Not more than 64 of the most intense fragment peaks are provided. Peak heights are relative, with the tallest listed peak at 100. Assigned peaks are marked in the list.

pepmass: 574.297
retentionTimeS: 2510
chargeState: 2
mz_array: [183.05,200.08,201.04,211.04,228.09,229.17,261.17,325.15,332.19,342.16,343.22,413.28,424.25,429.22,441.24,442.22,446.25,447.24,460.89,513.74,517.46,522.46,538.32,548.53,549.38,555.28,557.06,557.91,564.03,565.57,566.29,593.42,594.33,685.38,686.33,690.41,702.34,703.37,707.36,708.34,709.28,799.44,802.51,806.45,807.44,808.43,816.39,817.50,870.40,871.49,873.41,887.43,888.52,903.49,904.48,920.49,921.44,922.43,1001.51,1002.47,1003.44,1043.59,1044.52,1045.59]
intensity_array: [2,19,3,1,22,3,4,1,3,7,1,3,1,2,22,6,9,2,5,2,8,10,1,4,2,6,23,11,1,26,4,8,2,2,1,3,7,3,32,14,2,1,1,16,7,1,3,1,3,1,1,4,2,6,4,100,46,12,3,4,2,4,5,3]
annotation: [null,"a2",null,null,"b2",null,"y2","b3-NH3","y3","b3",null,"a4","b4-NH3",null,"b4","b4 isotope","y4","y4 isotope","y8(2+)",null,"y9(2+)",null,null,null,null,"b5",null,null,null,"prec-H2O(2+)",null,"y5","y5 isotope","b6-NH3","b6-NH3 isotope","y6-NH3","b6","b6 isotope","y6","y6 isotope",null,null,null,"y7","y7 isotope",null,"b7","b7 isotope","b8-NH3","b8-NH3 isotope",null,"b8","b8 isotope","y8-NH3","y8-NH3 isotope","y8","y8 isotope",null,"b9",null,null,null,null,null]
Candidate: NINVNFNANK (0.99)
Elemental formula: C49H78N16O16
Share of listed intensity explained: 79%
Backbone bonds with an ion: 9 of 9
Neutral mass: 1146.579 Da

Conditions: Species listed for the study: Streptococcus agalactiae FSL S3-026 and Streptococcus dysgalactiae subsp. equisimilis SK1249. The study examines how the multidomain architecture of the Streptococcus dysgalactiae phage endolysin PlySK1249 (amidase, LysM binding and CHAP endopeptidase domains) contributes to lysis and how host cell wall proteases cleave it. LC-MS/MS was used for three purposes: peptidoglycan digests from the full enzyme and truncated constructs, gel bands of proteolysed endolysin, and size-exclusion fractions of a cell wall protein extract, to identify the proteases. Proteins were proteolysed with trypsin. Fragment m/z values are accurate only to about 0.5.